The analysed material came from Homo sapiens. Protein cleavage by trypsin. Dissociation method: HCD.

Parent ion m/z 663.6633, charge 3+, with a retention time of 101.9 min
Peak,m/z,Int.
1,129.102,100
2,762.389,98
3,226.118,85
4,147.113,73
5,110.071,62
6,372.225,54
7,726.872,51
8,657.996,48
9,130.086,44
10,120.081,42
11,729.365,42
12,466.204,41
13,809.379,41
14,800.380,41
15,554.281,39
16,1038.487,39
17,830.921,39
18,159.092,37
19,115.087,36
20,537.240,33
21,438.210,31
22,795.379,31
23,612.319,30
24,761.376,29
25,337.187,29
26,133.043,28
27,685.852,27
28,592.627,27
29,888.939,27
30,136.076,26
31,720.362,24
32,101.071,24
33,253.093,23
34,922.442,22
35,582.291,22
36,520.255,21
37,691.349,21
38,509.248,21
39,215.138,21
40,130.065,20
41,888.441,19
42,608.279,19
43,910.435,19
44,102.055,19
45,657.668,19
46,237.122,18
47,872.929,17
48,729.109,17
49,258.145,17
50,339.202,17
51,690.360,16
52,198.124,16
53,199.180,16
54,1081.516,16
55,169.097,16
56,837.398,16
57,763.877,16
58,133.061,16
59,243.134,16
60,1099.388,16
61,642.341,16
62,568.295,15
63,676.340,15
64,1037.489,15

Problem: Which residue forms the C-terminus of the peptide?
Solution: The residue is lysine (K).

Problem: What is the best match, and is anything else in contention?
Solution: GGVDHAAAFGRIAFSC[Carbamidomethyl]PQK
Reliability: 99%
Could also be: none

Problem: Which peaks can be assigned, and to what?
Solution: 129.102 is y1-H2O+; 762.389 is y14++; 226.118 is PQ internal; 147.113 is y1+; 110.071 is Imm-H; 372.225 is y3+; 726.872 is y13++; 657.996 is precursor-NH3+++; 130.086 is y1-NH3+; 120.081 is Imm-F; 729.365 is b15++; 466.204 is b5+; 809.379 is b16++; 800.380 is b16-H2O++; 830.921 is y15++; 537.240 is b6+; 438.210 is a5+; 612.319 is b13++; 133.043 is Imm-C(cam); 685.852 is b14++; 592.627 is y16+++; 888.939 is y16++ M+1; 720.362 is b15-H2O++; 101.071 is Imm-Q; 253.093 is DH internal; 520.255 is b11++; 691.349 is y12++; 509.248 is a6+; 888.441 is y16++; 608.279 is b7+; 657.668 is precursor-H2O+++; 258.145 is y2-NH3+; 198.124 is PQ-CO internal; 837.398 is y7+; 568.295 is b12-NH3++